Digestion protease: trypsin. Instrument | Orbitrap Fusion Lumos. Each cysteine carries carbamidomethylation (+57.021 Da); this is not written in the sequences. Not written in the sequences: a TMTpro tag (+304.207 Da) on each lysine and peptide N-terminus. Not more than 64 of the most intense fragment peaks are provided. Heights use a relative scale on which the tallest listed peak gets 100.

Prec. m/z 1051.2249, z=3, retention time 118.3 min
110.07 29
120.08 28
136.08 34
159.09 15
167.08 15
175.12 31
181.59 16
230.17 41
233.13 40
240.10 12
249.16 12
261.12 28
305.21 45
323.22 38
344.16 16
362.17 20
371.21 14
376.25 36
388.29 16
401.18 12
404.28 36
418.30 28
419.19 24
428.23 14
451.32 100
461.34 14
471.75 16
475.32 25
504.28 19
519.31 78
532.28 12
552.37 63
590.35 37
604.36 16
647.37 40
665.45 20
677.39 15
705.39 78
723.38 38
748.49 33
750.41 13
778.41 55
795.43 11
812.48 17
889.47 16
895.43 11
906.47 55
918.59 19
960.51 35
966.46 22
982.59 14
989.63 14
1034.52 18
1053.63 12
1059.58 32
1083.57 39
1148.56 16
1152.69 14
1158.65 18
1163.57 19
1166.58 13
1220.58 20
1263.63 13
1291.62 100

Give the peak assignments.
y1 (451.32) | y2 (552.37) | y3 (665.45) | y4 (812.48) | y6 (982.59) | y7 (1053.63) | y17 2+ (1059.58) | b1 (376.25) | b2 (475.32) | b3 (590.35) | b4 (647.37) | b5 (778.41) | b6 (906.47) | b7 (1034.52) | b8 (1163.57) | b9 (1220.58) | b10 (1291.62) | y4-CH4SO (748.49) | y6-CH4SO (918.59) | y7-CH4SO (989.63) | y8-CH4SO (1152.69) | a5 (750.41) | a10 (1263.63) | int PYT-H2O (344.16) | int PYT (362.17) | int PYTG (419.19) | int PYTGI (532.28) | immonium Y (136.08) | intact tag (305.21)

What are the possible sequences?
AVDGMQQEGAPYTGILYAGIM(ox)LTK - 0.99

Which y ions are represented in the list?
y1, y2, y3, y4, y6, y7 and y17.

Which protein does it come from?
Trifunctional purine biosynthetic protein adenosine-3 (Gart, Q64737), residues 258 to 281.